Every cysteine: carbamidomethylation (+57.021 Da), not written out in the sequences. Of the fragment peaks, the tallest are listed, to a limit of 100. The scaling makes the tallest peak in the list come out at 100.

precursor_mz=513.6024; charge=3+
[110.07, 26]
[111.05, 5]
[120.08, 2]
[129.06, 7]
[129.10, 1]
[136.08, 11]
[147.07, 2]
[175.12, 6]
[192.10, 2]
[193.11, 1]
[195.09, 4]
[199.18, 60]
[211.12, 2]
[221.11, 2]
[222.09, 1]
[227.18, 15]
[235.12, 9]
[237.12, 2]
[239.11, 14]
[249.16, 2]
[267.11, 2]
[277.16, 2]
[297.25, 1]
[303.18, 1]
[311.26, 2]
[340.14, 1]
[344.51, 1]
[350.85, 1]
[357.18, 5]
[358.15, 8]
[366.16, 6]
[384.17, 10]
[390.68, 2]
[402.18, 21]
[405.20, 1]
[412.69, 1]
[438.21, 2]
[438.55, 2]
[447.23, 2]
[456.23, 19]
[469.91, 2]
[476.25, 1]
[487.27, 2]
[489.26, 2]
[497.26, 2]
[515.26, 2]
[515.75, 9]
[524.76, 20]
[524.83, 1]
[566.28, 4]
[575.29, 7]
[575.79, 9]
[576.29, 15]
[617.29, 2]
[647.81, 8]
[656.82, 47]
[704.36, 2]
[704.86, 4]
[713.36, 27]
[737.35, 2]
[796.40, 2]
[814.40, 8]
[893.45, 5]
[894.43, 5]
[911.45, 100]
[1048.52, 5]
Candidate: LLYTHPTHSWQR
ID confidence: confident
Alternative assignments: nothing close
Monoisotopic mass: 1537.7790 Da
Error: +4.1 ppm
Share of listed intensity explained: 88%
Backbone bonds with an ion: 10 of 11
From protein: Sialidase-2 (NEU2, Q9Y3R4)
Protein positions: 293-304
Taxon: Homo sapiens
Order not fixed by the main ion series: none
Identified fragments: 110.07 imm. H | 136.08 imm. Y | 175.12 y1+ | 199.18 a2+ | 211.12 internal-TH-CO | 221.11 internal-TH-H2O | 227.18 b2+ | 235.12 internal-HP | 239.11 internal-TH | 249.16 internal-LY-CO | 277.16 internal-LY | 303.18 y2+ | 357.18 y5++ | 384.17 internal-YTH-H2O | 402.18 internal-YTH | 438.21 y10+++ | 438.55 y10+++ isotope | 447.23 y7-H2O++ | 456.23 y7++ | 489.26 y3+ | 515.26 internal-LYTH | 515.75 y8-H2O++ | 524.76 y8++ | 566.28 y9-H2O++ | 575.29 y9++ | 575.79 y9++ isotope | 576.29 y4+ | 647.81 y10-H2O++ | 656.82 y10++ | 704.36 y11-H2O++ | 713.36 y5+ | 737.35 internal-PTHSWQ | 796.40 y6-H2O+ | 814.40 y6+ | 893.45 y7-H2O+ | 894.43 y7-NH3+ | 911.45 y7+ | 1048.52 y8+

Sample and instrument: Sample: Homo sapiens. The fragmentation method was HCD.